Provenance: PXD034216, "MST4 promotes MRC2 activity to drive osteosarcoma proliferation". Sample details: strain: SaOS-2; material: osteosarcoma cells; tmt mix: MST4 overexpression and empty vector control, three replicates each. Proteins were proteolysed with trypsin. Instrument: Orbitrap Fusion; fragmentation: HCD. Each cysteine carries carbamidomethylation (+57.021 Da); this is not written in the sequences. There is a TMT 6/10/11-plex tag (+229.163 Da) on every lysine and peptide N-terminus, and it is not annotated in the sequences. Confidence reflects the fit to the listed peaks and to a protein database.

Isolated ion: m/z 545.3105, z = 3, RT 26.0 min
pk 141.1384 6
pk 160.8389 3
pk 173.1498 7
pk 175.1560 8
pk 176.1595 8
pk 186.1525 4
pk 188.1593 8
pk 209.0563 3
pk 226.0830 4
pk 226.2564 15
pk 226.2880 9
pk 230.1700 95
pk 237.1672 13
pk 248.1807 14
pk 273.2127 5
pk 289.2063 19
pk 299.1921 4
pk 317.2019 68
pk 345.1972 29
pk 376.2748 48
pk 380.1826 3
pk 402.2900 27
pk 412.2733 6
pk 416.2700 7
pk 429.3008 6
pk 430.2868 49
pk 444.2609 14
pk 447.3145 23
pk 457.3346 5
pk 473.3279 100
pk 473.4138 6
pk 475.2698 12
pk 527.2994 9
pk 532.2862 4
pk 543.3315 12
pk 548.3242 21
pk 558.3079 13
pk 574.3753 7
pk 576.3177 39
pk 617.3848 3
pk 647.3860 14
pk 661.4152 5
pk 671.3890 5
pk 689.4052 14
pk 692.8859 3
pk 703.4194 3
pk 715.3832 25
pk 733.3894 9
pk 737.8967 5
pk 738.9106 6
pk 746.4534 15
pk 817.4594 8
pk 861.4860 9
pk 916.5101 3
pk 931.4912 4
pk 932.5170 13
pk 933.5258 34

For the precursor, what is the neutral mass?
From (m/z − 1.00728) × 3 we get 1632.910 Da.

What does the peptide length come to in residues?
11 residues in total.

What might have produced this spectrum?
SSATIQNETPK
Match probability: 0.99
Also possible: nothing close

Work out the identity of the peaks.
230.1700 is intact tag | 237.1672 is y2++ | 289.2063 is a1 | 317.2019 is b1 | 376.2748 is y1 | 473.3279 is y2 | 475.2698 is b3 | 548.3242 is a4 | 558.3079 is b4-H2O | 574.3753 is y3 | 576.3177 is b4 | 671.3890 is b5-H2O | 689.4052 is b5 | 703.4194 is y4 | 817.4594 is b6